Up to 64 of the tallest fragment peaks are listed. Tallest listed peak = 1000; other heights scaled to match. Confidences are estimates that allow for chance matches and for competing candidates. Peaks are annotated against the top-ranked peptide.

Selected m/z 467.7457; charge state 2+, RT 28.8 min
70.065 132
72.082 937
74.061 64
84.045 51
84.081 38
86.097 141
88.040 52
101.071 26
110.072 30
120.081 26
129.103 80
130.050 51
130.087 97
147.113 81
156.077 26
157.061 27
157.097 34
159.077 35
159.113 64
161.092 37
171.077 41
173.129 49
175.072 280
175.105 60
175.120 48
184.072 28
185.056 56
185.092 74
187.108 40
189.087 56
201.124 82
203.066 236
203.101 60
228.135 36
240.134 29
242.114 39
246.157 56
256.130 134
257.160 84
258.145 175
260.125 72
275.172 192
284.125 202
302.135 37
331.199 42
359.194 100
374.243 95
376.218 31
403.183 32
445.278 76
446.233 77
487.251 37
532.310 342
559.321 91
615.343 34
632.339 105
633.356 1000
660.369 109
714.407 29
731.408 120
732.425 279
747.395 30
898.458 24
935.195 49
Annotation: 72.082 is V immonium; 74.061 is T immonium; 84.045 is Q-NH3 immonium; 84.081 is K-NH3 immonium; 88.040 is a(1); 101.071 is Q immonium; 129.103 is y(1)-H2O; 130.087 is y(1)-NH3; 147.113 is y(1); 159.077 is int SA; 159.113 is int SV-CO; 161.092 is int TS-CO; 171.077 is int TS-H2O; 173.129 is int VT-CO; 175.072 is a(2); 185.056 is b(2)-H2O; 187.108 is int SV; 189.087 is int TS; 201.124 is int VT; 203.066 is b(2); 228.135 is int VQ; 242.114 is int TSA-H2O; 257.160 is y(2)-H2O; 258.145 is y(2)-NH3; 260.125 is int TSA; 275.172 is y(2); 284.125 is b(3)-H2O; 302.135 is b(3); 359.194 is int VTSA; 374.243 is y(3); 403.183 is b(4); 445.278 is y(4); 532.310 is y(5); 615.343 is y(6)-H2O; 633.356 is y(6); 732.425 is y(7)
Likeliest peptide: DSVTSAVQK
Estimated probability: 99%
Modified residues: none
Formula: C38H67N11O16
Calculated monoisotopic mass: 933.4767 Da
Error: +0.1 ppm

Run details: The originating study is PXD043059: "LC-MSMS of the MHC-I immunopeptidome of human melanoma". The specimen is from Homo sapiens. Conditions of this sample: extract: MHC class I immunoprecipitated peptides. Protease: none. Recorded on orbitrap.